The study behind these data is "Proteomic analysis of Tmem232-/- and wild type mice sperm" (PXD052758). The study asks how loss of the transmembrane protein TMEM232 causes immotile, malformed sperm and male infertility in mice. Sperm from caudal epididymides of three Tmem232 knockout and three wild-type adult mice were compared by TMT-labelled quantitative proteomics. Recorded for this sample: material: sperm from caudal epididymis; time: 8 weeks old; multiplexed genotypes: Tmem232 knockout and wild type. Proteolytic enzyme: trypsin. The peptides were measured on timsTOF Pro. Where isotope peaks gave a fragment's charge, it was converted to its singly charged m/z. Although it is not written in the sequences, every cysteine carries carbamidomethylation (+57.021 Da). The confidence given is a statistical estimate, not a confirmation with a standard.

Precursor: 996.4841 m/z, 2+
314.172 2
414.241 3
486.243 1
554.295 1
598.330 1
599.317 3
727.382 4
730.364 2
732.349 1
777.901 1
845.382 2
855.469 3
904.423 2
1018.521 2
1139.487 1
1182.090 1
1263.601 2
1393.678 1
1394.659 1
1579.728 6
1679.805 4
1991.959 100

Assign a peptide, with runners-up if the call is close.
LAEVWMDEYKEIFYR 0.99

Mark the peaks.
  314.172 b(3)
  598.330 y(4)
  599.317 b(5)
  727.382 y(5)
  730.364 b(6)
  845.382 b(7)
  855.469 y(6)
  904.423 y(13)++
  1018.521 y(7)
  1579.728 y(11)
  1991.959 p

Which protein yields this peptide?
Polypeptide N-acetylgalactosaminyltransferase 3 (Galnt3, P70419), residues 439 to 453.

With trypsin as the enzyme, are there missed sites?
Uncut after K10; total 1.